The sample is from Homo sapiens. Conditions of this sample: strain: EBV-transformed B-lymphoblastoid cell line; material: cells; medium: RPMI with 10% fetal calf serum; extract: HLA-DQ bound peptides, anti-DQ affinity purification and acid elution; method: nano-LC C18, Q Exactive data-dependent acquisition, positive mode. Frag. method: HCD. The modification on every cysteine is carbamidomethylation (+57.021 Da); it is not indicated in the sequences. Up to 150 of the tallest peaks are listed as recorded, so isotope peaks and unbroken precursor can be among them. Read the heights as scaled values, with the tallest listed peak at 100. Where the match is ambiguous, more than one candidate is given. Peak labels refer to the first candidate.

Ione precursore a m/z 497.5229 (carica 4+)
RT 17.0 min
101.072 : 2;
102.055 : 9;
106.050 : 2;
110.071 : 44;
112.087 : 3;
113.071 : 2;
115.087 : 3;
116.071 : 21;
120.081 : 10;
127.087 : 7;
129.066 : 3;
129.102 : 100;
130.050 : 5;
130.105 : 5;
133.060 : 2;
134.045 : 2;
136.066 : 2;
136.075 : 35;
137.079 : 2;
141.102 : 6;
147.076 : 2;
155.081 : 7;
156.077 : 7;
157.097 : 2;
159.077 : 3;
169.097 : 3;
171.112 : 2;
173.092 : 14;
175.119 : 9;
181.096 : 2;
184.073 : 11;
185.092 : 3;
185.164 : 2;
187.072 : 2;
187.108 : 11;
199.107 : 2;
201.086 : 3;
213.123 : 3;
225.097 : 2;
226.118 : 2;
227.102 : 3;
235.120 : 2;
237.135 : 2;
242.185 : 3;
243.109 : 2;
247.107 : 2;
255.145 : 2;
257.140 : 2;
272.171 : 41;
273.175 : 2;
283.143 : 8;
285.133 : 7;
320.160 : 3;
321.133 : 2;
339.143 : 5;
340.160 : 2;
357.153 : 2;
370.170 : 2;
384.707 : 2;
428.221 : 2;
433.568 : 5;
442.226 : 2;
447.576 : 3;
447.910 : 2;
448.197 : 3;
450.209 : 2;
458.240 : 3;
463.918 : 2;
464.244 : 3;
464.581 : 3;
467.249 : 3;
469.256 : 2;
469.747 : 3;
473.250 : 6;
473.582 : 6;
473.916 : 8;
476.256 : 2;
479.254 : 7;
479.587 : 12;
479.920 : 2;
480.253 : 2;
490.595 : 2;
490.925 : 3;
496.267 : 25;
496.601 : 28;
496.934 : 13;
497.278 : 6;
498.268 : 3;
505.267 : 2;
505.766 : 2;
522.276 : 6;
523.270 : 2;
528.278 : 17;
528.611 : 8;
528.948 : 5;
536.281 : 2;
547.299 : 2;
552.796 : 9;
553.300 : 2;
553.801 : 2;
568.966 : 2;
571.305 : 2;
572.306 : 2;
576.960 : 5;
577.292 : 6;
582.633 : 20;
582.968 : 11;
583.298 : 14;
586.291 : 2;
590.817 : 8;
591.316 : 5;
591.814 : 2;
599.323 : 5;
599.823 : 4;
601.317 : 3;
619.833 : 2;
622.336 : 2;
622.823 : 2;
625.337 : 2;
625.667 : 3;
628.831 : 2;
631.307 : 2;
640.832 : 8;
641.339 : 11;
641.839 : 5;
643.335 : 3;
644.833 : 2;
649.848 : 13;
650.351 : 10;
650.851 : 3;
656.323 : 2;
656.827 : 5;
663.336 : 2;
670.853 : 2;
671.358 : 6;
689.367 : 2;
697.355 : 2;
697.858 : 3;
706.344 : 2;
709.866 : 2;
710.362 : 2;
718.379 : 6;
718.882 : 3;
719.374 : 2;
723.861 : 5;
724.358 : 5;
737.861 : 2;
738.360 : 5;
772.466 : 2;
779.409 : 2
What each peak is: Imm-E (102.055) | Imm-H (110.071) | Imm-R-NH3 (112.087) | Imm-F (120.081) | Imm-Y (136.075) | Imm-Y isotope (137.079) | y1 (175.119) | b2 (242.185) | y2-NH3 (255.145) | y2 (272.171) | y2 isotope (273.175) | y7++ (384.707) | y12+++ (433.568) | int(YFH) (448.197) | y4 (458.240) | y13+++ (479.254) | y13+++ isotope (479.587) | y13+++ 2nd isotope (479.920) | y13+++ 3rd isotope (480.253) | b9-H2O++ (523.270) | y14+++ (528.278) | y14+++ isotope (528.611) | y14+++ 2nd isotope (528.948) | y10-NH3++ (547.299) | y15+++ (582.633) | y15+++ isotope (582.968) | y15+++ 2nd isotope (583.298) | y11-NH3++ (590.817) | y11-NH3++ isotope (591.316) | y11-NH3++ 2nd isotope (591.814) | y11++ (599.323) | y11++ isotope (599.823) | y16+++ (625.337) | y16+++ isotope (625.667) | y12-NH3++ (641.339) | y12-NH3++ isotope (641.839) | y12++ (649.848) | y12++ isotope (650.351) | y12++ 2nd isotope (650.851) | y6 (671.358) | y13-NH3++ (709.866) | y13-NH3++ isotope (710.362) | y13++ (718.379) | y13++ isotope (718.882)
Match: LKYFHTSVSRPGRGEPR (99%)
Precursor mass error: +3.9 ppm
Protein match: HLA class I histocompatibility antigen, alpha chain E (HLA-E, P13747)
Position in protein: 26-42
Organism: Homo sapiens
Order not fixed by the main ion series: S7-R10, G12-R13, G14-E15